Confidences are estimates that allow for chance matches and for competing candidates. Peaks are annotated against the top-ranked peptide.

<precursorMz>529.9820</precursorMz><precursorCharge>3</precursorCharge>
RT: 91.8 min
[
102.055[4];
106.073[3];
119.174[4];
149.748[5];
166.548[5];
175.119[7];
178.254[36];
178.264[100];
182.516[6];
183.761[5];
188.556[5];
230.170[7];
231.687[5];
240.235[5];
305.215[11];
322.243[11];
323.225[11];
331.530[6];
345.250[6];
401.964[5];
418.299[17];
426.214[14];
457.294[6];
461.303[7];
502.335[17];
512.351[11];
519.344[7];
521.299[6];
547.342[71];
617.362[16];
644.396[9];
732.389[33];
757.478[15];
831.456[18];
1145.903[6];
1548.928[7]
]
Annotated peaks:
  102.055 imm E
  175.119 y1
  305.215 whole tag
  418.299 b1
  502.335 y4
  519.344 a2
  521.299 y9(2+)
  547.342 b2
  617.362 y5
  644.396 b3
  732.389 y6
  757.478 b4
  831.456 y7
Top candidate: (+304.21)-LEPLVDDLTLR
Certainty: confident
PTMs: a TMTpro tag on the N-terminus; Chemical formula: C65[13C]7H123N15[15N]2O22; Monoisotopic mass: 1586.9204 Da; Intensity explained: 46%; Source protein: Isoform 2 of Inhibitor of nuclear factor kappa-B kinase-interacting protein (Ikbip, Q9DBZ1-2); Residues: 291-301; Taxon: Mus musculus; Observed mass: 1586.924 Da; Residues whose order the peaks leave open: L8-L10

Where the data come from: Sample from Mus musculus. Recorded for this sample: material: heart. Protein cleavage by trypsin. Fragmentation: HCD; instrument: Orbitrap Fusion Lumos.